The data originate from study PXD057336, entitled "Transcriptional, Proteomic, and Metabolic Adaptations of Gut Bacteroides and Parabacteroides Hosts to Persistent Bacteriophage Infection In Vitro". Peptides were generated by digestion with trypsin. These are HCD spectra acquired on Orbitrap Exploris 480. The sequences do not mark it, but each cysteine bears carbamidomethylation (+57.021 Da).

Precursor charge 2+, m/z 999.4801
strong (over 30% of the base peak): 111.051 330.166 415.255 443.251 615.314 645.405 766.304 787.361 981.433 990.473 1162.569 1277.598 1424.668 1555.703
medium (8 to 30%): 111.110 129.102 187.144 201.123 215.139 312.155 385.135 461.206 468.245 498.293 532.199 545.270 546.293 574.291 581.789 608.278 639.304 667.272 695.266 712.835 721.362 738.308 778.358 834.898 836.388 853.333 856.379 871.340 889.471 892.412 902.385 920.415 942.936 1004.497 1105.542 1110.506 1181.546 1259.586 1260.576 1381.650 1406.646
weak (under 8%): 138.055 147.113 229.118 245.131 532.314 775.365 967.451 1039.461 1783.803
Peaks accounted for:
147.11: y1
645.41: y5
889.47: y7
1004.50: y8
1105.54: y9
1162.57: y10
581.79: y10^2
1277.60: y11
639.30: y11^2
1424.67: y12
712.84: y12^2
1555.70: y13
778.36: y13^2
834.90: y14^2
1783.80: y15
892.41: y15^2
942.94: y16^2
215.14: b2
330.17: b3
443.25: b4
574.29: b5
721.36: b6
836.39: b7
129.10: y1-H2O
1259.59: y11-H2O
1260.58: y11-NH3
1406.65: y12-H2O
312.16: b3-H2O
187.14: a2
415.26: a4
546.29: a5
990.47: parent-H2O^2
201.12: int(DI-CO)
229.12: int(DI)
245.13: int(IM)
461.21: int(TDIM)
Possible peptides: {"ITDIMFDGTDEDLRQTK": "very strong, 99%"}
Modifications: none; Formula: C84H136N22O32S; Theoretical neutral mass: 1996.9412 Da; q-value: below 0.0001; Protein match: Malonyl CoA-acyl carrier protein transacylase (fabD, A0A1I5BKQ6); Protein positions: 42-58; Measured neutral mass: 1996.946 Da; Stretches of unproven order: E11-D12, L13-T16